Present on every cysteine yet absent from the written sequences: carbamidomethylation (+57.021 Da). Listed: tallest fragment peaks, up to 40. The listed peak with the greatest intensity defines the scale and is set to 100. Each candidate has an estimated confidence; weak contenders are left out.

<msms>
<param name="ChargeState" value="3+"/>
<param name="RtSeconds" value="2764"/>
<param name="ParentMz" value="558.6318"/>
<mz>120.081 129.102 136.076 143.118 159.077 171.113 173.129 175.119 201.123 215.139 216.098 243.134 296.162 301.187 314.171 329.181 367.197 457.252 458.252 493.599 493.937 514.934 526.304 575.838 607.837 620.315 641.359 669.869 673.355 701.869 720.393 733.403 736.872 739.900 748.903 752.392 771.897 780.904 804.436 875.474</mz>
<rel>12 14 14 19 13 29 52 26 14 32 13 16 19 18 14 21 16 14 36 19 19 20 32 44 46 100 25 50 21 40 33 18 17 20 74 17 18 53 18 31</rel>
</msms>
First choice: LGTGMVELLM(+15.99)RPANR (confident)
Formula: C70H124N22O21S2; Theoretical neutral mass: 1672.8753 Da; Mass error: -1.0 ppm; Share of listed intensity explained: 51%; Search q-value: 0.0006; Observed mass: 1672.874 Da; Stretches of unproven order: V6-R11, P12-N14
Peaks accounted for: 175.119 y1 | 457.252 y4 | 607.837 y10^2 | 673.355 y11^2 | 701.869 y12^2 | 752.392 y13^2 | 780.904 y14^2 | 171.113 b2 | 329.181 b4 | 575.838 y10-64^2 | 641.359 y11-64^2 | 669.869 y12-64^2 | 720.393 y13-64^2 | 748.903 y14-64^2 | 771.897 y14-18^2 | 143.118 a2 | 301.187 a4 | 216.098 internal GTG

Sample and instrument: The digest was prepared with trypsin. Instrument: Orbitrap Exploris 480 (fragmentation by HCD).